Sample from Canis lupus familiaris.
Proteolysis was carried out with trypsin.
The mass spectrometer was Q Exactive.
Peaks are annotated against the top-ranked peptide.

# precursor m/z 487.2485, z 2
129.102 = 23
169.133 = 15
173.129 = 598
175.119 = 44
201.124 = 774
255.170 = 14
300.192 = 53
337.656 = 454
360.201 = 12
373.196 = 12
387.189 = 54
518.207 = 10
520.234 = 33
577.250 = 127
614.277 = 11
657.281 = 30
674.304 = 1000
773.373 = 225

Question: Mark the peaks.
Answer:
m/z 175.119: y1 +R
m/z 360.201: y3 +GQ
m/z 520.234: y4 +C(cam)
m/z 577.250: y5 +G
m/z 674.304: y6 +P
m/z 337.656: y6++
m/z 773.373: y7 +V
m/z 387.189: y7++
m/z 201.124: b2 +TV
m/z 300.192: b3 +V
m/z 657.281: y6-NH3
m/z 173.129: a2

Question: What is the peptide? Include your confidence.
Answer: TVVPGC(cam)GQR (99%)

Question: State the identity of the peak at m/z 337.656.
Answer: Ion: y6++. m/z: 337.656. Corresponds to the last 6 residues (PGCGQR), charge 2+.

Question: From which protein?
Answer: Tetraspanin (A0A8C0RS02), residues 671 to 679; the same sequence is also encoded elsewhere (other genes: 1).